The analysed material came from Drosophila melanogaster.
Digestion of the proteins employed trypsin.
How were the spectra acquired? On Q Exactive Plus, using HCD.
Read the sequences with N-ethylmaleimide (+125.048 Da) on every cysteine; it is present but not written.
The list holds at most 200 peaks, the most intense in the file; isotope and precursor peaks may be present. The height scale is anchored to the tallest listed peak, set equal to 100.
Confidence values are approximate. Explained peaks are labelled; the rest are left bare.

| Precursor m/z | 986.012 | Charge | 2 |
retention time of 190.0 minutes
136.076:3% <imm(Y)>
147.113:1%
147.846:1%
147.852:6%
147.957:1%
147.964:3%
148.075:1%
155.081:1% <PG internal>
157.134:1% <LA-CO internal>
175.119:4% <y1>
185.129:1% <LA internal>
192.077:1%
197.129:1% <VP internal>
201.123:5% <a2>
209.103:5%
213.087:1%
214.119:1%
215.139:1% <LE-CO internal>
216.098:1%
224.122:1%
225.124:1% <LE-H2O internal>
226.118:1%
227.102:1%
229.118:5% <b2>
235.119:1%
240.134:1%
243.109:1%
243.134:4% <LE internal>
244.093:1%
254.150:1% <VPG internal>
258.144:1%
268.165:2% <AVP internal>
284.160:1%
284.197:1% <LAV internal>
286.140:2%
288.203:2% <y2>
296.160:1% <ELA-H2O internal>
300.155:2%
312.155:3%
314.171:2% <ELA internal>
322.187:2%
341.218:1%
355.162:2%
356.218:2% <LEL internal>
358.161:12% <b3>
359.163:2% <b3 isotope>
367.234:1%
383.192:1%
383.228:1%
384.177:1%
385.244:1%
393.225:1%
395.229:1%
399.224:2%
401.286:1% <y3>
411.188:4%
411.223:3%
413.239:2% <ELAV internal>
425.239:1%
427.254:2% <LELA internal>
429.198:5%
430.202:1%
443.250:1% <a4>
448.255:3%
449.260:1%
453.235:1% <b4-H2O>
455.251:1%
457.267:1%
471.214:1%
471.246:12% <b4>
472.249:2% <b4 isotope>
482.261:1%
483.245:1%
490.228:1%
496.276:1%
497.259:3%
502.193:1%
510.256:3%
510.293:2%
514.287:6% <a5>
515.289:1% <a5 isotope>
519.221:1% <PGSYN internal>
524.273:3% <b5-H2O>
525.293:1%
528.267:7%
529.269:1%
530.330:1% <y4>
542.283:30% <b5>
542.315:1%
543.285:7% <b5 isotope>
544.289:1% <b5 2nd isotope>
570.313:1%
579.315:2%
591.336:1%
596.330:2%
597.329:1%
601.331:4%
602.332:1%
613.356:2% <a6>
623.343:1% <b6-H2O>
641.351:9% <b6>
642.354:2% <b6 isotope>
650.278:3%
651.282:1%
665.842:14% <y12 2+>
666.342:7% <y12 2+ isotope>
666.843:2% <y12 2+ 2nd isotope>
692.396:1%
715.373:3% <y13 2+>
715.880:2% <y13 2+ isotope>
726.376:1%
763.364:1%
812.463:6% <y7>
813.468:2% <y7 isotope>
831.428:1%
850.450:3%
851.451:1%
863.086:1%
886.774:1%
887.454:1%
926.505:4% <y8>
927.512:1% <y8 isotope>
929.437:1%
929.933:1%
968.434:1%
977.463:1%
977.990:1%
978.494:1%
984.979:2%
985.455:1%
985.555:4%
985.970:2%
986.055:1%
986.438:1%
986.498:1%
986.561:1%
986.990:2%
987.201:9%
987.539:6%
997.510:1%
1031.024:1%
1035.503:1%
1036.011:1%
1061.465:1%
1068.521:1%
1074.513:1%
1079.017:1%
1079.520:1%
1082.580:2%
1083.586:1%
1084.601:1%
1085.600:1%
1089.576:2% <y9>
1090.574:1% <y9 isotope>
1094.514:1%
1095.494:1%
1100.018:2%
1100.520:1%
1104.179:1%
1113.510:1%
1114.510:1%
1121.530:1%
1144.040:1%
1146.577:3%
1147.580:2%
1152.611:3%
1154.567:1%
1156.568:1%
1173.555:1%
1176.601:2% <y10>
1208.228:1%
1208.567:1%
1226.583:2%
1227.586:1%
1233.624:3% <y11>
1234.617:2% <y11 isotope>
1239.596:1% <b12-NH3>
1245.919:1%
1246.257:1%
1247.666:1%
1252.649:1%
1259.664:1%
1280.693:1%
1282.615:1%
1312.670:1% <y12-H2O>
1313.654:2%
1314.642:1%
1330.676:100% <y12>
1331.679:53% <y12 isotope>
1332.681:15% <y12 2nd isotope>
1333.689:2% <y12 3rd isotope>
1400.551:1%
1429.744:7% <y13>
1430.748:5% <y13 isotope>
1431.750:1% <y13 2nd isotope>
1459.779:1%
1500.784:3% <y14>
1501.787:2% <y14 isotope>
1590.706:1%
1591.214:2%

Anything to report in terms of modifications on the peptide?
No, there is none to report.

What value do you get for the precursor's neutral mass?
Neutral mass: 1970.009 Da; formula: (m/z − 1.00728) × 2.

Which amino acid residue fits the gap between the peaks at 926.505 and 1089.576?
The step is 163.071; tyrosine (Y) has residue mass 163.063 and matches it.

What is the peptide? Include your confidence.
DLELAVPGSYNPGQELIR 0.99

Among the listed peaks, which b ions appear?
b2, b3, b4, b5 and b6.

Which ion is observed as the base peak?
m/z 1330.676, ion y12, the last 12 residues (PGSYNPGQELIR), charge 1+.